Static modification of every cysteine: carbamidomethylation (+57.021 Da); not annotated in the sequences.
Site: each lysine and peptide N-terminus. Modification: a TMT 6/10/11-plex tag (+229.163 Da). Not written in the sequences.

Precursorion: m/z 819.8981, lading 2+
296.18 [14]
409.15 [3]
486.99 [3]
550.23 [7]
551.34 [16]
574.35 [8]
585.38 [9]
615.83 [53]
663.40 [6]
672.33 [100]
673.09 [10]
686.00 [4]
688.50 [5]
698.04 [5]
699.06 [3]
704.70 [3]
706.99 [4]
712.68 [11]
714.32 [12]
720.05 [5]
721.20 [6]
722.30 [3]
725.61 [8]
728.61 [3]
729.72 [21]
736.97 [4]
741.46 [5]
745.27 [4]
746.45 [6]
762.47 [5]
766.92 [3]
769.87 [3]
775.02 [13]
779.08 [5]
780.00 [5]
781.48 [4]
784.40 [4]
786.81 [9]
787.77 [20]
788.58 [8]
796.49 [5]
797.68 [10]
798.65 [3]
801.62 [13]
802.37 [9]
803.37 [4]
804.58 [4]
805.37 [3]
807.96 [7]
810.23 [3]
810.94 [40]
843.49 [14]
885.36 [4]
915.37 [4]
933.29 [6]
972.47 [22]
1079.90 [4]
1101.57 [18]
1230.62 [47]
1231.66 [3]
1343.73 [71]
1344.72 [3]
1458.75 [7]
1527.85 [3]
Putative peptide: EIIEEEEEINY
Confidence: 0.99
PTMs: only the fixed ones; Precursor mass error: -3.6 ppm; Intensity explained: 36%; Bond coverage: 7 of 10; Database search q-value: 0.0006; Protein's organism: Rattus norvegicus; Observed mass: 1637.782 Da
Fragment annotation:
296.18 [14] y2
409.15 [3] y3
486.99 [3] ?
550.23 [7] ?
551.34 [16] ?
574.35 [8] ?
585.38 [9] b3
615.83 [53] ?
663.40 [6] ?
672.33 [100] ?
673.09 [10] ?
686.00 [4] ?
688.50 [5] ?
698.04 [5] ?
699.06 [3] ?
704.70 [3] ?
706.99 [4] ?
712.68 [11] ?
714.32 [12] b4
720.05 [5] ?
721.20 [6] ?
722.30 [3] ?
725.61 [8] ?
728.61 [3] ?
729.72 [21] ?
736.97 [4] ?
741.46 [5] ?
745.27 [4] ?
746.45 [6] ?
762.47 [5] ?
766.92 [3] ?
769.87 [3] ?
775.02 [13] ?
779.08 [5] ?
780.00 [5] ?
781.48 [4] ?
784.40 [4] ?
786.81 [9] ?
787.77 [20] ?
788.58 [8] ?
796.49 [5] y6
797.68 [10] ?
798.65 [3] ?
801.62 [13] ?
802.37 [9] ?
803.37 [4] ?
804.58 [4] ?
805.37 [3] ?
807.96 [7] ?
810.23 [3] ?
810.94 [40] p-H2O²⁺
843.49 [14] b5
885.36 [4] ?
915.37 [4] ?
933.29 [6] ?
972.47 [22] b6
1079.90 [4] ?
1101.57 [18] b7
1230.62 [47] b8
1231.66 [3] b8 iso1
1343.73 [71] b9
1344.72 [3] b9 iso1
1458.75 [7] ?
1527.85 [3] ?

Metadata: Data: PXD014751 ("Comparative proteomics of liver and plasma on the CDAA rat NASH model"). organism=Rattus norvegicus. Sample conditions: strain: Han Wistar (RjHan:WI); time: 12 weeks on diet; diet: CDAA and CSAA animals mixed in one TMT plex. Enzymatic digestion was performed using trypsin. Measured on Orbitrap Fusion Lumos (CID). Fragment masses are of low resolution, good to about 0.5 m/z.